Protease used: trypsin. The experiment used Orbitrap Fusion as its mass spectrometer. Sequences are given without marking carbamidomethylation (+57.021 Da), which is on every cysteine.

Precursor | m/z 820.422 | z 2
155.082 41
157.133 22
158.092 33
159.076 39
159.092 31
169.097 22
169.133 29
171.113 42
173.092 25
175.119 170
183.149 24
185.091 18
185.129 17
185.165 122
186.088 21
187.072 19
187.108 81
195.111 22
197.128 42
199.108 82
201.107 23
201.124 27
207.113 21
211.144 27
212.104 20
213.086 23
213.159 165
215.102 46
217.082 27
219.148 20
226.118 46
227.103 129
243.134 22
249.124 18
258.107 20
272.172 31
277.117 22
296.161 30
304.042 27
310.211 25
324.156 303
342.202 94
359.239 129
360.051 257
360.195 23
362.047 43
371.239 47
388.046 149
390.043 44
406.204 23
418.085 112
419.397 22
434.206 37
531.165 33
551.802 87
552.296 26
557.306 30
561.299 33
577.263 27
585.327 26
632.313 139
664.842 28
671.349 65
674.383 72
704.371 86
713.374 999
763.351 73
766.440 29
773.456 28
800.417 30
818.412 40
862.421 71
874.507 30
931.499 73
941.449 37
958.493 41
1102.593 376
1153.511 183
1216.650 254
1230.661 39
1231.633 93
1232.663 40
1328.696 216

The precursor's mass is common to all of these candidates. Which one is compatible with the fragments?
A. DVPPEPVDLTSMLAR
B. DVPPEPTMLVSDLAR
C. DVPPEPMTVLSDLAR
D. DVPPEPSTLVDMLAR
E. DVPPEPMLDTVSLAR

C: DVPPEPMTVLSDLAR. Matched ions (b and y): 9 for A, 11 for B, 13 for C, 10 for D and 10 for E.

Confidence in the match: 99%
Peak identities:
157.133: int(LA-CO)
158.092: y(1)-NH3
169.133: int(VP-CO)
175.119: y(1)
185.129: int(LA)
185.165: int(VL-CO)
187.108: a(2)
195.111: int(PP)
197.128: int(VP)
199.108: int(PE-CO)
201.124: int(TV)
213.159: int(VL)
215.102: b(2)
227.103: int(PE)
324.156: int(PPE)
359.239: y(3)
551.802: y(10)++
561.299: y(5)
664.842: y(12)++
674.383: y(6)
704.371: y(13)-H2O++
713.374: y(13)++
773.456: y(7)
874.507: y(8)
1102.593: y(10)
1231.633: y(11)
1328.696: y(12)
Probable second peptide in the scan: AGAAYIPPGPYPMSILVMGGSQGAR/3 at m/z 821.08, with b(5) 434.206, y(7) 632.313, y(8) 763.351, y(9) 862.421